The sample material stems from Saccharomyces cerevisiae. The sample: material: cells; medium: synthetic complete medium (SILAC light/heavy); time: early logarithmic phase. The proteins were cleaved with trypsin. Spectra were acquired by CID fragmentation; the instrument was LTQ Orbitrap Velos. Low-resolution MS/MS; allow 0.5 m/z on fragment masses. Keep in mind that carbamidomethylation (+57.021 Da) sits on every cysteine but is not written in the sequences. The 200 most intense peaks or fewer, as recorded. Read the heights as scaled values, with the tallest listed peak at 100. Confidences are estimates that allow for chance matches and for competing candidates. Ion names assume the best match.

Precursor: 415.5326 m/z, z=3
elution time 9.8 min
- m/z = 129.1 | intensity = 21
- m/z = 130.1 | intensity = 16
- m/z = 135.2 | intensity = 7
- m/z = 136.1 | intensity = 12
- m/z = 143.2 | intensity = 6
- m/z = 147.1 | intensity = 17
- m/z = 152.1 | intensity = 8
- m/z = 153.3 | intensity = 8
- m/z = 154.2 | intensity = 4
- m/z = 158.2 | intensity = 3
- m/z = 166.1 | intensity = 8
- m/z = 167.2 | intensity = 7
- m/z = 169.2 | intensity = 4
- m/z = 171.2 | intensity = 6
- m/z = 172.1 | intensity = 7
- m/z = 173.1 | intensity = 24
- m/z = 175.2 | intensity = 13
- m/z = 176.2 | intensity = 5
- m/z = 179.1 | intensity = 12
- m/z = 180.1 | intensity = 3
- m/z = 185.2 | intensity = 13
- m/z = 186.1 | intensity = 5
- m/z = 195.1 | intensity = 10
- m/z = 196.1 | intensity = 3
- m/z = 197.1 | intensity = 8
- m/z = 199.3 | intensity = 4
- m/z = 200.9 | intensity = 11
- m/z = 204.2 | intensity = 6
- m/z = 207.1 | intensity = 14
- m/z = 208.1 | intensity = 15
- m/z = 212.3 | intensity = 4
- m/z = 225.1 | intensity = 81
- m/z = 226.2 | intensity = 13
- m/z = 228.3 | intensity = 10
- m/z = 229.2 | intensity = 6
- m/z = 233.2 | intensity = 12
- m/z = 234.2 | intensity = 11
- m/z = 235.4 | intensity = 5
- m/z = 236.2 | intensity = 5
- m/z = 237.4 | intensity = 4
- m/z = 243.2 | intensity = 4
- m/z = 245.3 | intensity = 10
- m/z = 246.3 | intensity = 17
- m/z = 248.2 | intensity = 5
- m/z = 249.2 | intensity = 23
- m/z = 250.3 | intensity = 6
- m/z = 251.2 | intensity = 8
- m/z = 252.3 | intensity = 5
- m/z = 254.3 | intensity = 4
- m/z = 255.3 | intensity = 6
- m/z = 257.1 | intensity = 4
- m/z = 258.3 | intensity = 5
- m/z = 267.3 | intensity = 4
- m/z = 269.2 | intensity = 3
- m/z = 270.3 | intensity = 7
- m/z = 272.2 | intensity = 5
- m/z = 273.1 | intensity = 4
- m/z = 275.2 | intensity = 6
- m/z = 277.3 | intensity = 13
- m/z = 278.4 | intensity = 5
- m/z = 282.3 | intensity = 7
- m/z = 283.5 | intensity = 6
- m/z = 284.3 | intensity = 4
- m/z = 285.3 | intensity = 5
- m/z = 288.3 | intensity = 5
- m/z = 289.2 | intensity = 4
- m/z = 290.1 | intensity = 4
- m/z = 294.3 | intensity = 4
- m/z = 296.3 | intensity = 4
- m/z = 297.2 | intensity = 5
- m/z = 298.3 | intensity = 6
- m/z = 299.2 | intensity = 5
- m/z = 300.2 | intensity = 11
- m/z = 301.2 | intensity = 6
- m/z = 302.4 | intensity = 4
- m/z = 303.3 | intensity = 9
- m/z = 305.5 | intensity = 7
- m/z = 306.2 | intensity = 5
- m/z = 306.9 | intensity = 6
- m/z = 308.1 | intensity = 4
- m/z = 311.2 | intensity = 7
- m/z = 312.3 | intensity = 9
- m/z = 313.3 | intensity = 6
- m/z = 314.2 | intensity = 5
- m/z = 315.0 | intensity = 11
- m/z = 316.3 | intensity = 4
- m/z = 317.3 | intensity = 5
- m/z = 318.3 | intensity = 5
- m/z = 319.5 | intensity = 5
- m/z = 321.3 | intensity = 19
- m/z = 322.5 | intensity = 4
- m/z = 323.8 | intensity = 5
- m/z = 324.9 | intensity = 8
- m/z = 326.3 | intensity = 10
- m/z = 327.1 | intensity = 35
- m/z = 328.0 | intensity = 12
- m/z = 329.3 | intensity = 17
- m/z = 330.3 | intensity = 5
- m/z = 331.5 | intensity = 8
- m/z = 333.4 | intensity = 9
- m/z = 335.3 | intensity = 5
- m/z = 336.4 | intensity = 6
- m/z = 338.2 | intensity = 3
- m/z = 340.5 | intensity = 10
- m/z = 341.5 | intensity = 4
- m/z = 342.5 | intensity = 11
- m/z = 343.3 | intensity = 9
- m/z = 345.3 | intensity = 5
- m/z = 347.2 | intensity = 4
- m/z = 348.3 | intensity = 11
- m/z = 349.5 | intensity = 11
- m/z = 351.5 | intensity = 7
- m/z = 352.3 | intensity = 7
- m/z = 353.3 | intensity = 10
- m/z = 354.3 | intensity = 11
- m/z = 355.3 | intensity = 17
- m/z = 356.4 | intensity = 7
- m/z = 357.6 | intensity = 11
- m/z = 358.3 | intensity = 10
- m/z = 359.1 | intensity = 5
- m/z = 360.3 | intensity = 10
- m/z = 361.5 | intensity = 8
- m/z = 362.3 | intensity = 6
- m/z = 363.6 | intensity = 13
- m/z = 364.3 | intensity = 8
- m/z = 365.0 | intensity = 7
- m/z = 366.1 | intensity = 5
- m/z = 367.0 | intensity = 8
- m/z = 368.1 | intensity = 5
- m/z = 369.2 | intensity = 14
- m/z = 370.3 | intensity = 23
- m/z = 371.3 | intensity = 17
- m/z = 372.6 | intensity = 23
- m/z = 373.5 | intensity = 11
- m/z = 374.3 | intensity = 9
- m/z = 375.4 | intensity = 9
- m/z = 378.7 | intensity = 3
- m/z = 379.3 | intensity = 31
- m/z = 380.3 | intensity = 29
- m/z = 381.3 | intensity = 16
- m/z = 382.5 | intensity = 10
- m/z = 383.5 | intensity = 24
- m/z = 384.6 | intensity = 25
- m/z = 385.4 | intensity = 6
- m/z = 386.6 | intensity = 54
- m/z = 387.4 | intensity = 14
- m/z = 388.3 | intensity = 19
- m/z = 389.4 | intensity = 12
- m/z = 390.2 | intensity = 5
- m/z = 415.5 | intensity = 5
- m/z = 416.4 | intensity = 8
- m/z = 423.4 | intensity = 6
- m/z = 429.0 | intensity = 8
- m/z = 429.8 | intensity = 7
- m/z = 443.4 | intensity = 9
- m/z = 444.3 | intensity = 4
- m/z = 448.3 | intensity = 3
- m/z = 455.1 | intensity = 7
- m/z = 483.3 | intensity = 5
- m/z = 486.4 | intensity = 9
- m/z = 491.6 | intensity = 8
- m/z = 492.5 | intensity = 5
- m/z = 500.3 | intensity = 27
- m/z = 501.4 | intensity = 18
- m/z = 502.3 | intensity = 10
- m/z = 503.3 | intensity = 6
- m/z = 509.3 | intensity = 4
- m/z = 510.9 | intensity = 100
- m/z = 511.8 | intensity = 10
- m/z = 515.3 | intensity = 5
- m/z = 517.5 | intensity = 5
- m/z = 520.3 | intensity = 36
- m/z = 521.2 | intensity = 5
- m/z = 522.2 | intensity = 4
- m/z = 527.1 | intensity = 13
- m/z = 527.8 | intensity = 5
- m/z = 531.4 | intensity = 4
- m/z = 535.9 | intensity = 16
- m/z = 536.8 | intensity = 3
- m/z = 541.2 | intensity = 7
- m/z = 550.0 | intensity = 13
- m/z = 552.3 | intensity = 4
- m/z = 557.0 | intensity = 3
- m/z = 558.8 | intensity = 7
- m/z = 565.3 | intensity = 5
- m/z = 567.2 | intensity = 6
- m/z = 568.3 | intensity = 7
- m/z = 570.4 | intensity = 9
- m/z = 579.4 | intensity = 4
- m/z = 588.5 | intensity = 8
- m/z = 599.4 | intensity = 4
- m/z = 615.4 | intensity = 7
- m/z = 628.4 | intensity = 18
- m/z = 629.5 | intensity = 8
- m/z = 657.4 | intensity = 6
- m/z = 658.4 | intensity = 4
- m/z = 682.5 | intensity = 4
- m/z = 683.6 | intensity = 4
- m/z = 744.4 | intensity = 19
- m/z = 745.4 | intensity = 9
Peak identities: 510.9 y(8)++, 225.1 b(2), 386.6 y(9)+++, 520.3 y(4), 500.3 b(8)++, 744.4 y(6), 329.3 y(5)++, 246.3 y(2), 147.1 y(1), 207.1 b(2)-H2O, 550.0 b(9)++, 136.1 Y immonium, 360.3 y(3), 228.3 y(2)-H2O, 443.4 b(7)++, 745.4 y(6) M+1, 197.1 a(2), 657.4 y(5), 521.2 y(4) M+1
Hits:
* SHYLSHCNVK (0.99)
Mods: only the fixed ones | Molecular formula: C53H81N17O16S | Matched intensity: 23% | Cleavages seen: 8 of 9 | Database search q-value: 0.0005 | Protein: Carbonic anhydrase (NCE103, P53615) | Precursor neutral mass: 1243.576 Da | Order not shown by the fragments: Y3-L4